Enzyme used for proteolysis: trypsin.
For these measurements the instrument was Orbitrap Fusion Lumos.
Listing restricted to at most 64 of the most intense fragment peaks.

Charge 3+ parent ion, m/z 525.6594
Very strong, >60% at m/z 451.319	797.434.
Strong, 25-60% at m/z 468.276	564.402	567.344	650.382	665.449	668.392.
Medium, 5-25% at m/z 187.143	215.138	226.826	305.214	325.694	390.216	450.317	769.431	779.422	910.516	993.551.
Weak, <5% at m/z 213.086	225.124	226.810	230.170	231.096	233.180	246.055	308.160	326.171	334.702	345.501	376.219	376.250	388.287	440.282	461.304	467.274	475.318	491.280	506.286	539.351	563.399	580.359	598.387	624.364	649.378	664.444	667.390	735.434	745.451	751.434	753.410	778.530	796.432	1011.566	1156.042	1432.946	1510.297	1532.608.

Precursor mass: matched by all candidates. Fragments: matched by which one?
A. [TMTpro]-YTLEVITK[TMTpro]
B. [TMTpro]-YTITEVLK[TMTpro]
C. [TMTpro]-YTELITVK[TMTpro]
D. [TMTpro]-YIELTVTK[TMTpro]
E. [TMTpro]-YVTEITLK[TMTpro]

Answer: E
Per candidate, the matched b and y ions number 4 for A, 4 for B, 2 for C, 2 for D and 10 for E.

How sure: secure, 99%
Assignments: [(187.143, "int. IT-CO"), (213.086, "int. TE-H2O"), (215.138, "int. IT"), (231.096, "int. TE"), (305.214, "whole tag"), (440.282, "a1"), (451.319, "y1"), (468.276, "b1"), (539.351, "a2"), (564.402, "y2"), (567.344, "b2"), (650.382, "b3-H2O"), (665.449, "y3"), (668.392, "b3"), (778.530, "y4"), (779.422, "b4-H2O"), (797.434, "b4"), (910.516, "b5"), (993.551, "b6-H2O"), (1011.566, "b6")]